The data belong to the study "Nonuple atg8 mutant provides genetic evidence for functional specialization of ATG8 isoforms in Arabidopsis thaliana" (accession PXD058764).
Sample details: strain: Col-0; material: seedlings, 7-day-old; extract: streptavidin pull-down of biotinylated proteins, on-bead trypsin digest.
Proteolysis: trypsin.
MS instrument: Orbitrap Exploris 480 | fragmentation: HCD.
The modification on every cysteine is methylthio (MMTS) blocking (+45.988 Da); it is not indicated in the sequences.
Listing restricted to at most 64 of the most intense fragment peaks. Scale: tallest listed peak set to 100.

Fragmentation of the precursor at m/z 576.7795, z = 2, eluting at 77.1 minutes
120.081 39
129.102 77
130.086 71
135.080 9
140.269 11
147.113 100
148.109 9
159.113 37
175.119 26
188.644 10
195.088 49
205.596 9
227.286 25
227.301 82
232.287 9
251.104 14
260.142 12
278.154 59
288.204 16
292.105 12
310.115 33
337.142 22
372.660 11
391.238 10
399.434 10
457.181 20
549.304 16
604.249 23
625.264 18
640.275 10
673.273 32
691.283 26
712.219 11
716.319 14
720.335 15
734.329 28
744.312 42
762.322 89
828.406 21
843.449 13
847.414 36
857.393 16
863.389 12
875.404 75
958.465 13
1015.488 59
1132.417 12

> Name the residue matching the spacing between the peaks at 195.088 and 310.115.
That is a gap of 115.027, so it matches aspartate (D) (residue mass 115.027).

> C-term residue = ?
The residue is lysine (K).

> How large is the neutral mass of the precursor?
1151.544 Da, from (m/z − 1.00728) × 2.

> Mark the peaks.
y1 +K 147.113, y2 +M 278.154, y3 +L 391.238, y5 +SA 549.304, y7 +FF 843.449, y8 +D 958.465, y9 +G 1015.488, b2 +HG 195.088, b3 +D 310.115, b4 +F 457.181, b5 +F 604.249, b6 +S 691.283, b7 +A 762.322, b8 +L 875.404, y1-H2O 129.102, y1-NH3 130.086, y2-H2O 260.142, b3-H2O 292.105, b6-H2O 673.273, b6-H2O^2+ 337.142, b7-H2O 744.312, b7-H2O^2+ 372.660, b8-H2O 857.393, a7 734.329, a8 847.414, Imm-F 120.081

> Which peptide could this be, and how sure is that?
HGDFFSALMK, probability 0.99

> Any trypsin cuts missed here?
No site was missed.